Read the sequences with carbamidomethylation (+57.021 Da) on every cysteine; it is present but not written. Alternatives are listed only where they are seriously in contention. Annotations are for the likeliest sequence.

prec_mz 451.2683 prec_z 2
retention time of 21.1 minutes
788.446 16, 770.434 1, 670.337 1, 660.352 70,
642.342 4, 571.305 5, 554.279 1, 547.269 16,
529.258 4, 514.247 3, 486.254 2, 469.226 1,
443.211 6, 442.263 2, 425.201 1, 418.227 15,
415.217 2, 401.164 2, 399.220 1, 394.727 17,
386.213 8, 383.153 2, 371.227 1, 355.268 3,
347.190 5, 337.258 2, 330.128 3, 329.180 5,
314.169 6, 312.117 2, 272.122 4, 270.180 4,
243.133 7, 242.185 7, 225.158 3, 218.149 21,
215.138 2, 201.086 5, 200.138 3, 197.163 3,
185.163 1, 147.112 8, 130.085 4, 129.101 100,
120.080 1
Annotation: 147.11: y1 +K, 218.15: y2 +A, 347.19: y3 +E, 418.23: y4 +A, 547.27: y5 +E, 660.35: y6 +L, 788.45: y7 +K, 394.73: y7++, 242.19: b2 +IK, 355.27: b3 +L, 129.10: y1-H2O, 130.09: y1-NH3, 200.14: y2-H2O, 329.18: y3-H2O, 529.26: y5-H2O, 642.34: y6-H2O, 770.43: y7-H2O, 386.21: y7-NH3++, 225.16: b2-NH3, 337.26: b3-H2O, 442.26: precursor-H2O++, 201.09: internal EA, 215.14: internal LE-CO, 243.13: internal LE, 272.12: internal AEA, 312.12: internal EAE-H2O, 314.17: internal LEA, 330.13: internal EAE, 371.23: internal KLE, 401.16: internal EAEA, 443.21: internal LEAE
Proposed peptide: IKLEAEAK (very strong)
Calculated monoisotopic mass: 900.5280 Da
Backbone bonds with an ion: 7 of 7
Organism: Flavobacterium johnsoniae
Order taken from the database: none

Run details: The material is from Flavobacterium johnsoniae UW101. Conditions of this sample: strain: UW101; material: soluble fraction; extract: SDS-PAGE gel bands, trypsin digest. Protease: trypsin. Instrument of acquisition: Orbitrap Fusion Lumos.